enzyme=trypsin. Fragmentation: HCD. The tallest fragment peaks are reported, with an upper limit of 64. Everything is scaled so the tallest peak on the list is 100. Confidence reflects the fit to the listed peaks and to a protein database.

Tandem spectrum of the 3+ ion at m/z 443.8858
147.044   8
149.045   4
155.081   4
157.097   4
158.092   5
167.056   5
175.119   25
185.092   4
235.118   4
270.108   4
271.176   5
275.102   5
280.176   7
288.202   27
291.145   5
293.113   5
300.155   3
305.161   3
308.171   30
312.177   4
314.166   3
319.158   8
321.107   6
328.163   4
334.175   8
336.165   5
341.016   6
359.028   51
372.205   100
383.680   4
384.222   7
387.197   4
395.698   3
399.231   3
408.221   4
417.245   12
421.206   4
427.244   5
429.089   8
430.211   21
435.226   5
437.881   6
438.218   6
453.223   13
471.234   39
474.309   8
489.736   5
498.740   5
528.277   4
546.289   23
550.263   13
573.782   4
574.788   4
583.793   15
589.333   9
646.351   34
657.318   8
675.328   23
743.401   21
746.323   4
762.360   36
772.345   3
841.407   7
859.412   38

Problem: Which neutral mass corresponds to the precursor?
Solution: 1328.636 Da, i.e. (m/z − 1.00728) × 3.

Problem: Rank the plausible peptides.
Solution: (+42.01)-YKHPSEEELR
Match confidence: 0.99
Could also be: none

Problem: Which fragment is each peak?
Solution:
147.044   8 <?>
149.045   4 <?>
155.081   4 <?>
157.097   4 <internal-PS-CO>
158.092   5 <y1-NH3>
167.056   5 <?>
175.119   25 <y1>
185.092   4 <internal-PS>
235.118   4 <internal-HP>
270.108   4 <?>
271.176   5 <y2-NH3>
275.102   5 <?>
280.176   7 <?>
288.202   27 <y2>
291.145   5 <?>
293.113   5 <?>
300.155   3 <?>
305.161   3 <?>
308.171   30 <?>
312.177   4 <?>
314.166   3 <?>
319.158   8 <b5-H2O 2+>
321.107   6 <?>
328.163   4 <b5 2+>
334.175   8 <b2>
336.165   5 <?>
341.016   6 <?>
359.028   51 <?>
372.205   100 <?>
383.680   4 <b6-H2O 2+>
384.222   7 <?>
387.197   4 <?>
395.698   3 <?>
399.231   3 <y3-H2O>
408.221   4 <?>
417.245   12 <y3>
421.206   4 <y7-H2O 2+>
427.244   5 <?>
429.089   8 <?>
430.211   21 <y7 2+>
435.226   5 <?>
437.881   6 <prec-H2O 3+>
438.218   6 <prec-H2O 3+ 13C>
453.223   13 <b3-H2O>
471.234   39 <b3>
474.309   8 <?>
489.736   5 <y8-H2O 2+>
498.740   5 <y8 2+>
528.277   4 <y4-H2O>
546.289   23 <y4>
550.263   13 <?>
573.782   4 <?>
574.788   4 <?>
583.793   15 <?>
589.333   9 <?>
646.351   34 <?>
657.318   8 <y5-H2O>
675.328   23 <y5>
743.401   21 <?>
746.323   4 <?>
762.360   36 <y6>
772.345   3 <?>
841.407   7 <y7-H2O>
859.412   38 <y7>

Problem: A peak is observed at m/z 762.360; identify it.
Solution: mz=762.360; ion=y6; description=the last 6 residues (SEEELR), charge 1+

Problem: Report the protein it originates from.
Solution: Transmembrane protein 161A (TMEM161A, Q9NX61), residues 40 to 49.

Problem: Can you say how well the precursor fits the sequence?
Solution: The calculated m/z comes out at 443.8860, for an error of -0.4 ppm.

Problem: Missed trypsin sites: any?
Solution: The chain stayed uncut after K2, which makes 1.